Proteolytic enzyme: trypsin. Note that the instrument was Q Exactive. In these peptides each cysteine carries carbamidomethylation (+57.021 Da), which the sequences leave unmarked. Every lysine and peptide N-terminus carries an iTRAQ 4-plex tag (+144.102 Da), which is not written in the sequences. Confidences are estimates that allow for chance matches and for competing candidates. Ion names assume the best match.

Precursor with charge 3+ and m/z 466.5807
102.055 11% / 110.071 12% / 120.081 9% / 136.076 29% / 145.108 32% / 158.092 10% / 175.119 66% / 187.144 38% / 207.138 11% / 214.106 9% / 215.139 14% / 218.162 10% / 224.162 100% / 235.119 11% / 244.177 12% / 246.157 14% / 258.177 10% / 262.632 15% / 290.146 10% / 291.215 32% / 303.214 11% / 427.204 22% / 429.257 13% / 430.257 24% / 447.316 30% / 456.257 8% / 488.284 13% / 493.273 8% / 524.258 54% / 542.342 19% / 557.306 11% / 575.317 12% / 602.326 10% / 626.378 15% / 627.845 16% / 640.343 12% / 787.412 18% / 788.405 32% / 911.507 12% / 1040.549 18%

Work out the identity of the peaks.
y1 at 175.119, y2 at 290.146, y3 at 427.204, y3++ at 214.106, y4 at 524.258, y4++ at 262.632, b1 at 244.177, b2 at 430.257, y1-NH3 at 158.092, b4-H2O at 626.378, E immonium at 102.055, H immonium at 110.071, intact tag at 145.108

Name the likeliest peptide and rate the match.
VWITTEPHDR
Match probability: 0.99

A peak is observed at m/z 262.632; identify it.
m/z 262.632, ion y4++, the last 4 residues (PHDR), charge 2+.

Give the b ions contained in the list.
b1 and b2.